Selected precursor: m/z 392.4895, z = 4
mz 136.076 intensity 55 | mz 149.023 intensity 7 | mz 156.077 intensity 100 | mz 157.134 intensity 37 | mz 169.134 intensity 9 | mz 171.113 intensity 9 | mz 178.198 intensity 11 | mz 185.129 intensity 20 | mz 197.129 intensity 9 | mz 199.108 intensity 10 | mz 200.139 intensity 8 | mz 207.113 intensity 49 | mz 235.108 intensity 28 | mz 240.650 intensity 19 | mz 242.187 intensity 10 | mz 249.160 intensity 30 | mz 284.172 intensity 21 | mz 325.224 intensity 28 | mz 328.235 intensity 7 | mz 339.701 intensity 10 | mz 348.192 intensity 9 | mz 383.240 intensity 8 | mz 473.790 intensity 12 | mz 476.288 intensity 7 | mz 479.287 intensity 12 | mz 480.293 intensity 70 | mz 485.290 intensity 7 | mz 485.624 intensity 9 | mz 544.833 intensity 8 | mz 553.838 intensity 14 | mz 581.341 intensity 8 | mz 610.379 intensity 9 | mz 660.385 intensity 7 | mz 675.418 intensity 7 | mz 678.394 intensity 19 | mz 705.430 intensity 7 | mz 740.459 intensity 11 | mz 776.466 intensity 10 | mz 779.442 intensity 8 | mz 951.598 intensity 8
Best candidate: LAYLKAKTPTPVKH (0.99)
Precursor error: -0.3 ppm; Matched intensity: 84%; Protein match: ATP synthase subunit e, mitochondrial (PHYPA_000876, A0A2K1L8W5); Measured neutral mass: 1565.929 Da
Peak annotations: imm Y at 136.08; y1 at 156.08; a2 at 157.13; internal PV-28 at 169.13; internal TP-28 at 171.11; b2 at 185.13; internal PV at 197.13; internal TP at 199.11; internal KA at 200.14; internal AY-28 at 207.11; internal AY at 235.11; y4(2+) at 240.65; internal LK at 242.19; y2 at 284.17; internal PVK at 325.22; internal KAK at 328.24; y6(2+) at 339.70; b3 at 348.19; y3 at 383.24; internal AYLK at 476.29; y4 at 480.29; y13(3+) at 485.29; y13(3+) M+1 at 485.62; y10-18(2+) at 544.83; y10(2+) at 553.84; y5 at 581.34; y11(2+) at 610.38; y6-18 at 660.39; y6 at 678.39; y7 at 779.44

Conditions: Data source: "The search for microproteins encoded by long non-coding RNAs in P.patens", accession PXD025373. The sample comes from Physcomitrium patens. Peptidomic mass spectrometry of the moss Physcomitrella patens was used to validate translation of small open reading frames predicted in long non-coding RNAs. Conditions of this sample: material: gametophore; extract: endogenous peptides. Protease digestion: not performed. For these measurements the instrument was Q Exactive HF and fragmentation was done by HCD.